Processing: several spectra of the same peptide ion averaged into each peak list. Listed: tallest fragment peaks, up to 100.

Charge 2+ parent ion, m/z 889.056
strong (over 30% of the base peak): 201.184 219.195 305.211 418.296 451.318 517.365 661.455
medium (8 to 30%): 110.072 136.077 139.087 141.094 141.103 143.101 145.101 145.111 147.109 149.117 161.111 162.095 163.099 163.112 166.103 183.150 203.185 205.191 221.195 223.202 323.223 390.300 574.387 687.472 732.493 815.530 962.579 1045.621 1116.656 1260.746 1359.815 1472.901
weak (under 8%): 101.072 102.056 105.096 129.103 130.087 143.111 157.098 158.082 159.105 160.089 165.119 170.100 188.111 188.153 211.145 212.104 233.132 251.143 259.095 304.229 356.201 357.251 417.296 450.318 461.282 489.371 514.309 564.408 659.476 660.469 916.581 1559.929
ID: [iTRAQ8plex]-IVGLQTEAPLK[iTRAQ8plex]
Posterior probability: 99%
Modifications: an iTRAQ 8-plex tag on the N-terminus and an iTRAQ 8-plex tag on K11
Formula: C67[13C]14H141N19[15N]2O22
Bonds covered: 10 of 10
Order not shown by the fragments: none
Explained peaks: y1 (451.318), y2 (564.408), y3 (661.455), y4 (732.493), y6 (962.579), y9 (1260.746), y10 (1359.815), b1 (418.296), b2 (517.365), b3 (574.387), b4 (687.472), b5 (815.530), b6 (916.581), b7 (1045.621), b8 (1116.656), a1 (390.300), a2 (489.371), a4 (659.476), Q immonium (101.072), E immonium (102.056), whole tag (305.211), a4 iso1 (660.469)

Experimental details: The sample comes from Escherichia coli. Fragmentation: HCD.